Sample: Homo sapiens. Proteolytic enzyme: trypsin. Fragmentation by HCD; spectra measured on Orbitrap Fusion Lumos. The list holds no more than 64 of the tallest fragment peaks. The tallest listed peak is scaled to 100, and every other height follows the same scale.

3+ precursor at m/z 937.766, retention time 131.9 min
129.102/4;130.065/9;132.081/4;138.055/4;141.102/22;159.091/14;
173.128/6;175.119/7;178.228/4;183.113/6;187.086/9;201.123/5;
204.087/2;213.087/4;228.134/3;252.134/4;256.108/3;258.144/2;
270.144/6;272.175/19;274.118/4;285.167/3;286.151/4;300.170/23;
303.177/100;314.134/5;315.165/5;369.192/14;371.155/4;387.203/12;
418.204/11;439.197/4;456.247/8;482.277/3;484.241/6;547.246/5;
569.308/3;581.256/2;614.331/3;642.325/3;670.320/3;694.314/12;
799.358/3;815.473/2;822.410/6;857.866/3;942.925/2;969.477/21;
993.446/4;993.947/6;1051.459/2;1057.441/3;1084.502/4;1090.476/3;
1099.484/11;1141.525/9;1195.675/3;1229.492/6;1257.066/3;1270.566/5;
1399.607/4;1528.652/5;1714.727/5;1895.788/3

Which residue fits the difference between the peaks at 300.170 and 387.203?
The match is serine (S): gap 87.033, residue mass 87.032.

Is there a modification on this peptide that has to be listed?
Yes. On the peptide: deamidation on N21.

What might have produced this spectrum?
1. LWSLNPDTGLWEEEGDFKFEN[Deamidated]QR [very strong]

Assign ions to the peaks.
159.091: imm(W), 173.128: internal SL-CO, 175.119: y1, 183.113: internal SL-H2O, 201.123: internal SL, 213.087: internal PD, 228.134: internal LN, 256.108: internal WS-H2O, 272.175: a2, 274.118: internal WS, 285.167: y2-H2O, 286.151: y2-NH3, 300.170: b2, 303.177: y2, 314.134: internal PDT, 315.165: internal SLN, 369.192: b3-H2O, 371.155: internal PDTG, 387.203: b3, 418.204: y3, 482.277: b4-H2O, 484.241: internal PDTGL, 547.246: y4, 614.331: b5, 670.320: internal PDTGLW, 694.314: y5, 822.410: y6, 857.866: y13 2+, 942.925: y15 2+, 969.477: y7, 993.446: y16 2+, 993.947: y16 2+ M+1, 1084.502: y8, 1090.476: y18-H2O 2+, 1099.484: y18 2+, 1141.525: y9, 1270.566: y10, 1399.607: y11, 1528.652: y12, 1714.727: y13

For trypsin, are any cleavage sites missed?
1 found, after K18.

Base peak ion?
Peak at m/z 303.177, assigned y2: the last 2 residues (QR), charge 1+.

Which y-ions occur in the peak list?
y1, y2, y3, y4, y5, y6, y7, y8, y9, y10, y11, y12, y13, y15, y16 and y18.

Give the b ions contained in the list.
b2, b3 and b5.